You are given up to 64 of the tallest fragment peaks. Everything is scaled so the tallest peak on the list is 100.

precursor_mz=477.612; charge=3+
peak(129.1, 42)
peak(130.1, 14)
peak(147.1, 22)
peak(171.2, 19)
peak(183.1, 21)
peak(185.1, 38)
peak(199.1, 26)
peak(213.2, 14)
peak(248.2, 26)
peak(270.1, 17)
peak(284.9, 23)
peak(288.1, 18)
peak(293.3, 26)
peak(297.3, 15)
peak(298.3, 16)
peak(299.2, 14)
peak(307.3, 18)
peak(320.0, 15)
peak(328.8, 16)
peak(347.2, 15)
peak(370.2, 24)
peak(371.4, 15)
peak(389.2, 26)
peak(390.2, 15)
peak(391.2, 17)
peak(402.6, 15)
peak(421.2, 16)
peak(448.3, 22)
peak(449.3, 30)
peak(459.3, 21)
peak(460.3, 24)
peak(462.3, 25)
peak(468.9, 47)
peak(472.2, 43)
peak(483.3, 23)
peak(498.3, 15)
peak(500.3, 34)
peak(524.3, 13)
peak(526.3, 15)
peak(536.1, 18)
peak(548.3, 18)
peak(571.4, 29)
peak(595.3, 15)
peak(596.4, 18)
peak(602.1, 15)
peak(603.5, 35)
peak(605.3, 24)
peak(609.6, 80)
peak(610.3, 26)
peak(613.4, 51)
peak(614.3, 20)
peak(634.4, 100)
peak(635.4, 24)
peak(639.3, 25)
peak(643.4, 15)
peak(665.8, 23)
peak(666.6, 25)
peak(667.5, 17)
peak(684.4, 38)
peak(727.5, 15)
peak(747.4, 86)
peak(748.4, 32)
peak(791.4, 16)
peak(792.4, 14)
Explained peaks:
* 129.1 = y1-H2O
* 147.1 = y1
* 199.1 = b2-NH3
* 248.2 = y2
* 307.3 = b6++
* 347.2 = y3
* 448.3 = y4
* 483.3 = b5-NH3 or b10-H2O++
* 500.3 = b5
* 596.4 = b6-NH3
* 613.4 = b6
* 614.3 = b6 isotope
* 634.4 = y6
* 635.4 = y6 isotope
* 684.4 = b7
* 747.4 = y7
* 748.4 = y7 isotope
Candidate: SKGINLALGETVTK
Confidence: 99%
Backbone bonds with an ion: 8 of 13
Source protein: FAD-dependent pyridine nucleotide-disulphide oxidoreductase (Ccel_2483, B8I646)
Location: 201-214
Taxon: Ruminiclostridium cellulolyticum
Observed mass: 1429.814 Da
Order taken from the database: S1-N5, G9-E10

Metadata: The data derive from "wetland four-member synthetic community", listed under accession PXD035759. The sample: organism: Ruminiclostridium cellulolyticum + Desulfovibrio vulgaris + Methanospirillum hungatei + Methanosaeta concilii; strain: H10 + Hildenborough + JF-1 + GP6; material: cells (quad-culture cell pellet); medium: modified VM medium with 10 g/L cellulose. Protein cleavage by trypsin. Peptides were fragmented with HCD and the spectra were recorded on LTQ Orbitrap Elite. Fragments were measured at unit resolution, so match them within 0.5 m/z.